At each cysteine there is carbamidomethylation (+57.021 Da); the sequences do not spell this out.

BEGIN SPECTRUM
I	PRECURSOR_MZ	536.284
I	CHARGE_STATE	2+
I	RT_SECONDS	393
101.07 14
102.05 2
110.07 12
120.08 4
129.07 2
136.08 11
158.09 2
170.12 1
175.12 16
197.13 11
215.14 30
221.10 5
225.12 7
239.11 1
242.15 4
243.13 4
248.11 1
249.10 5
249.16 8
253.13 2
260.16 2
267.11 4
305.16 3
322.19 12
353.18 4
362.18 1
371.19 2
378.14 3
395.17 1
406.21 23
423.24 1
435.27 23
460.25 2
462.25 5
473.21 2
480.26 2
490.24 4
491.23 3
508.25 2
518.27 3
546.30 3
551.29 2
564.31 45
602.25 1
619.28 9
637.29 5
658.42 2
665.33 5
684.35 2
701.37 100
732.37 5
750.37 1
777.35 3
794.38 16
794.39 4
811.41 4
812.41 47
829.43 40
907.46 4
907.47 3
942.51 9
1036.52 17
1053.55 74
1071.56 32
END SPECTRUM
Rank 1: ELQHELFR
Assignment confidence: 0.99
Mods: none
Chemical formula: C48H74N14O14
Share of listed intensity explained: 70%
Cleavages seen: 7 of 7
Measured neutral mass: 1070.553 Da
Stretches of unproven order: none
Marked peaks: 175.12 y(1)+, 322.19 y(2)+, 435.27 y(3)+, 564.31 y(4)+, 701.37 y(5)+, 829.43 y(6)+, 942.51 y(7)+, 243.13 b(2)+, 371.19 b(3)+, 508.25 b(4)+, 637.29 b(5)+, 158.09 y(1)-NH3+, 305.16 y(2)-NH3+, 546.30 y(4)-H2O+, 684.35 y(5)-NH3+, 812.41 y(6)-NH3+, 406.21 y(6)-H2O++, 225.12 b(2)-H2O+, 353.18 b(3)-H2O+, 490.24 b(4)-H2O+, 619.28 b(5)-H2O+, 732.37 b(6)-H2O+, 102.05 a(1)+, 215.14 a(2)+, 480.26 a(4)+, 1071.56 precursor+, 239.11 int(HE-CO), 242.15 int(LQ), 249.10 int(HE-H2O), 267.11 int(HE), 101.07 imm(Q), 110.07 imm(H), 120.08 imm(F)

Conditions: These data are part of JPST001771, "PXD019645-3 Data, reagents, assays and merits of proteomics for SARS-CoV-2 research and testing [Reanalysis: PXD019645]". Sample details: material: cells. Digestion of the proteins employed trypsin. Acquired on Orbitrap Fusion Lumos.